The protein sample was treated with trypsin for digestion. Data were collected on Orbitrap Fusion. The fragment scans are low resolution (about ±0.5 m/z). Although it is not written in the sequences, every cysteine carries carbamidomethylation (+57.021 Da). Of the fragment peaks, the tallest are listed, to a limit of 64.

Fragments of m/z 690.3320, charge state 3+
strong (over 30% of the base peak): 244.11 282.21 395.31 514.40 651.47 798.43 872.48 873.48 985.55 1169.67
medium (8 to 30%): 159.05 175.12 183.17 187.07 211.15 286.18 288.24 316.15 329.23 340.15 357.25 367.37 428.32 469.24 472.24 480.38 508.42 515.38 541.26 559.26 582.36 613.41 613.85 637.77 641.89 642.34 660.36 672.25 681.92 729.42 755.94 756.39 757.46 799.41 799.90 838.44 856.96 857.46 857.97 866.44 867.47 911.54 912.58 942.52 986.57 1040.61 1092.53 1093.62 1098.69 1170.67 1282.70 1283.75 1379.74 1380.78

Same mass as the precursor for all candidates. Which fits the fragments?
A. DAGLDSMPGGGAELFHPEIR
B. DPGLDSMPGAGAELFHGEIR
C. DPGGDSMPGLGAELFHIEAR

A (DAGLDSMPGGGAELFHPEIR).

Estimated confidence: high, 99%
Fragment matches: {"a(2)+": 159.05, "y(1)+": 175.12, "b(2)+": 187.07, "b(3)+": 244.11, "y(2)+": 288.24, "a(4)+": 329.23, "b(4)+": 357.25, "y(12)+++": 428.32, "b(5)+": 472.24, "y(4)+": 514.40, "b(6)-H2O+": 541.26, "b(6)+": 559.26, "y(11)++": 613.41, "y(12)++": 641.89, "y(5)+": 651.47, "b(7)-H2O+": 672.25, "y(14)++": 755.94, "y(6)+": 798.43, "y(16)++": 856.96, "y(7)+": 911.54, "y(7)+ isotope": 912.58, "y(8)+": 1040.61, "y(9)-H2O+": 1093.62, "y(12)+": 1282.70, "y(12)+ isotope": 1283.75, "y(13)+": 1379.74, "y(13)+ isotope": 1380.78}